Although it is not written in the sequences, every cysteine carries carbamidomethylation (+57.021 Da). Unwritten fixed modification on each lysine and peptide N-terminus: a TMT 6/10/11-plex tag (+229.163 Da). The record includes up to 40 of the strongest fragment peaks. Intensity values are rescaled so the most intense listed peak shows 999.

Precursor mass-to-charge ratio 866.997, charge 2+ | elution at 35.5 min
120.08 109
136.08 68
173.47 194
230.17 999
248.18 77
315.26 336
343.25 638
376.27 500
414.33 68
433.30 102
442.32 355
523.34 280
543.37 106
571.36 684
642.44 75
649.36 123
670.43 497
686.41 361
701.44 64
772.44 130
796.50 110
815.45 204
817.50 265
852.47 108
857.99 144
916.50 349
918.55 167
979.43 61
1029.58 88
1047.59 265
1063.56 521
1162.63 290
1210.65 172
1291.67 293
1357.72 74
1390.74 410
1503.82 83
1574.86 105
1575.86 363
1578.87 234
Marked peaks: y1 +K 376.27 | y2 +F 523.34 | y3 +Y 686.41 | y4 +E 815.45 | y5 +T 916.50 | y6 +F 1063.56 | y7 +V 1162.63 | y8 +E 1291.67 | y9 +V 1390.74 | b1 +I 343.25 | b2 +V 442.32 | b3 +E 571.36 | b4 +V 670.43 | b5 +F 817.50 | b6 +T 918.55 | b7 +E 1047.59 | b8 +Y 1210.65 | b9 +F 1357.72 | b7-H2O 1029.58 | a1 315.26 | a2 414.33 | a3 543.37 | a4 642.44 | prec-H2O 2+ 857.99 | immonium F 120.08 | immonium Y 136.08 | intact tag 230.17
Call: IVEVFTEYFK
How sure: 0.99
Chemical formula: C79[13C]8H131N13[15N]2O21
Calculated mass: 1731.9853 Da
Bonds covered: 9 of 9
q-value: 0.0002
Source protein: AP-1 complex subunit mu-1-like protein (CTHT_0050630, G0SD31)
Position in protein: 87-96
Observed mass: 1731.979 Da
Residues the ladder does not order: none

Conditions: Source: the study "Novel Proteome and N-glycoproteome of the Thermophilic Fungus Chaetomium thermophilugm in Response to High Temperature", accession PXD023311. Species of origin: Thermochaetoides thermophila. Sample conditions: strain: CGMCC 3.17990; material: mycelium; medium: CCM medium; time: 3 days growth; temperature: 30, 50 and 55 °C mixed in one TMT set; fraction: 15. Peptides were generated by digestion with trypsin. Mass spectrometer Q Exactive Plus, fragmentation HCD.